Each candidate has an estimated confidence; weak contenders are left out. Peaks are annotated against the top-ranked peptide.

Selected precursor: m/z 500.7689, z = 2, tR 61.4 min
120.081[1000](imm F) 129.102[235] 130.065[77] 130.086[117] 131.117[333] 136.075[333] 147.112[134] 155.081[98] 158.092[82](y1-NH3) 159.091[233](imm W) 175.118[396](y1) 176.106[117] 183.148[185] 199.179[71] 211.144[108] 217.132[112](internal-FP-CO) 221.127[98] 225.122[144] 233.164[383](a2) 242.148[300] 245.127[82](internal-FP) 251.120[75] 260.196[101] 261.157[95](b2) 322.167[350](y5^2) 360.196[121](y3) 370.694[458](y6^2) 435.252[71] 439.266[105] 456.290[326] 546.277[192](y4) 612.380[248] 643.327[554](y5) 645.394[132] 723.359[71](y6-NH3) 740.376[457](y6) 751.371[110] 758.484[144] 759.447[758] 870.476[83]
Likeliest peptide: IFPPWGQR - confident, 99%
Modifications: none
Elemental formula: C49H69N13O10
Calculated monoisotopic mass: 999.5290 Da
Cleavages seen: 5 of 7
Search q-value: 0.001
Source protein: Predicted gene 4779 (Gm4779, A0A1B0GR91)
Location: 376-383
Organism: Mus musculus
Measured neutral mass: 999.523 Da
Order not shown by the fragments: I1-F2, G6-Q7

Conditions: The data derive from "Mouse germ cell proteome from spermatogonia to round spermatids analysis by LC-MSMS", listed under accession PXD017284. The sample originates from Mus musculus. Sample details: material: male germ cells; fraction: fraction 5. The peptides come from proteins digested with trypsin. Instrument and fragmentation method: Q Exactive HF, HCD.